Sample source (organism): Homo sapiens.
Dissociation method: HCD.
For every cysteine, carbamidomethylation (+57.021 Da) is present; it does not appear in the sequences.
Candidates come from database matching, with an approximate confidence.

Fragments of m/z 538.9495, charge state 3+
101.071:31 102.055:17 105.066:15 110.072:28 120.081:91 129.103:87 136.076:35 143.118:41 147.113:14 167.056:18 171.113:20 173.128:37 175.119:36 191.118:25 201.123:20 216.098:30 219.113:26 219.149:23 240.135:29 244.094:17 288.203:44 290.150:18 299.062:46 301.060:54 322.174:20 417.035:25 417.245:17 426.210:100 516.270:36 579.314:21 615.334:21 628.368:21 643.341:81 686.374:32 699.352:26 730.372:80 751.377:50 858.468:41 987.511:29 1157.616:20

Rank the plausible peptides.
LSQEGLEKSPEEIR [99%]

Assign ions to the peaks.
101.071 (immonium Q) | 102.055 (immonium E) | 173.128 (a2) | 175.119 (y1) | 201.123 (b2) | 288.203 (y2) | 322.174 (y5 2+) | 417.245 (y3) | 579.314 (y10 2+) | 643.341 (y5) | 699.352 (y12-NH3 2+) | 730.372 (y6) | 751.377 (y13 2+) | 858.468 (y7) | 987.511 (y8) | 1157.616 (y10)

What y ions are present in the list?
y1, y2, y3, y5, y6, y7, y8, y10 and y13.

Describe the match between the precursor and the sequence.
Using the theoretical m/z of 538.9493, one obtains an error of +0.4 ppm.